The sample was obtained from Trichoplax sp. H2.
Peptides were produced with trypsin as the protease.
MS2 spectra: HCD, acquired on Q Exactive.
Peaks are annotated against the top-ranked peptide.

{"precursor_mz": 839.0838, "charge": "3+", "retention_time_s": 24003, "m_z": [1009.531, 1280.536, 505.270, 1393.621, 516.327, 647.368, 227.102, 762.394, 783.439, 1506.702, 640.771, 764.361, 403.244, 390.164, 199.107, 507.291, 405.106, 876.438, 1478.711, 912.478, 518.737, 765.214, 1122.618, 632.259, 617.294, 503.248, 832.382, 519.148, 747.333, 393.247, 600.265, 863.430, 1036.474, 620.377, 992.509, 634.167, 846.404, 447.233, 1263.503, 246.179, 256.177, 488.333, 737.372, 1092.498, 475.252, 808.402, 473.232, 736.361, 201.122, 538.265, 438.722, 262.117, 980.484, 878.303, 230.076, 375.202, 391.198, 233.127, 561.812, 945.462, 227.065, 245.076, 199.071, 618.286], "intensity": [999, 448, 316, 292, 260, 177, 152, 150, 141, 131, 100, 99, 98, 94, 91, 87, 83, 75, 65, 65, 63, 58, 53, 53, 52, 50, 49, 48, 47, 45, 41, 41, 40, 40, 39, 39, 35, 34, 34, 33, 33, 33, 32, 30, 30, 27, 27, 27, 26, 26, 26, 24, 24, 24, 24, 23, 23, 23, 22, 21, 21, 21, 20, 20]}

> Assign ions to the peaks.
{"y2+": 246.179, "y3+": 393.247, "y4+": 507.291, "y5+": 620.377, "y6+": 783.439, "y7+": 912.478, "y8+": 1009.531, "y8++": 505.270, "y9+": 1122.618, "y9++": 561.812, "b2+": 256.177, "b3+": 403.244, "b4+": 516.327, "b5+": 647.368, "b6+": 762.394, "b7+": 876.438, "b7++": 438.722, "b8+": 1036.474, "b8++": 518.737, "b10+": 1280.536, "b10++": 640.771, "b11+": 1393.621, "b12+": 1506.702, "y8-NH3+": 992.509, "b10-NH3+": 1263.503, "b10-NH3++": 632.259, "a4+": 488.333, "a12+": 1478.711, "internal-PE-CO": 199.107, "internal-ED-H2O": 227.065, "internal-PE": 227.102, "internal-DN": 230.076, "internal-ED": 245.076, "internal-NF": 262.117, "internal-LNF": 375.202, "internal-PEY": 390.164, "internal-YLN": 391.198, "internal-C[+57.0215]ED": 405.106, "internal-IPEY": 503.248, "internal-DNC[+57.0215]E": 519.148, "internal-YLNF": 538.265, "internal-PEYLN": 617.294, "internal-PEYLNF": 764.361}

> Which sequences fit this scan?
#1 RVFIMDNC[+57.0215]EDLIPEYLNFVK (99%)

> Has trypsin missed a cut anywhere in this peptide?
Total missed: 1 (after R1).